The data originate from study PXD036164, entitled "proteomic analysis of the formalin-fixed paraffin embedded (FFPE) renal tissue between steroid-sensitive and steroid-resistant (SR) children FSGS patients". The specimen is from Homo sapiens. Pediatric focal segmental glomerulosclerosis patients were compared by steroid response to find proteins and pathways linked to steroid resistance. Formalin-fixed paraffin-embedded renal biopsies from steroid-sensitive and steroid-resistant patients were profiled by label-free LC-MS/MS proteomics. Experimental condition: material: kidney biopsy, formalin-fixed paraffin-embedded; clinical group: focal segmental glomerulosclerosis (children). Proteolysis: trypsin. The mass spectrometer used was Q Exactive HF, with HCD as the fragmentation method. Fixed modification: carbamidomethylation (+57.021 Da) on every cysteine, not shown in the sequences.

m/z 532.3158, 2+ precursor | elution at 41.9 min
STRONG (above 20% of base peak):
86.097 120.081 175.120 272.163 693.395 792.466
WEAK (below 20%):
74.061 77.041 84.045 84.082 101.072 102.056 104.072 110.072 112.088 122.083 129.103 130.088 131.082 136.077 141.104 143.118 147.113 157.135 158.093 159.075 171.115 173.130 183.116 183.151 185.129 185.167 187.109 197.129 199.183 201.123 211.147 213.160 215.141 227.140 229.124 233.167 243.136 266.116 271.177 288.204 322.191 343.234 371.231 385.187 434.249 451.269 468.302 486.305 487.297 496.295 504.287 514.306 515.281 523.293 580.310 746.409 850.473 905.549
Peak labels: 86.097 (imm L/I), 112.088 (imm R-NH3), 131.082 (a2), 136.077 (imm Y), 157.135 (int AL-CO), 158.093 (y1-NH3), 159.075 (b2), 175.120 (y1), 185.129 (int AL), 185.167 (int LV-CO), 213.160 (int LV), 215.141 (int LQ(deam)-CO), 243.136 (int LQ(deam)), 271.177 (y2-NH3), 272.163 (b3), 288.204 (y2), 343.234 (a4), 371.231 (b4), 451.269 (y3), 580.310 (y4), 693.395 (y5), 792.466 (y6), 905.549 (y7)
What it could be:
  SALVLQ(deam)YLR, 99%
Elemental formula: C49H82N12O14
Theoretical neutral mass: 1062.6073 Da
Precursor error: +9.1 ppm
Bond coverage: 7 of 8
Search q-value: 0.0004
From protein: Coagulation factor IX (F9, P00740)
Residues: 365-373
Residues the ladder does not order: S1-A2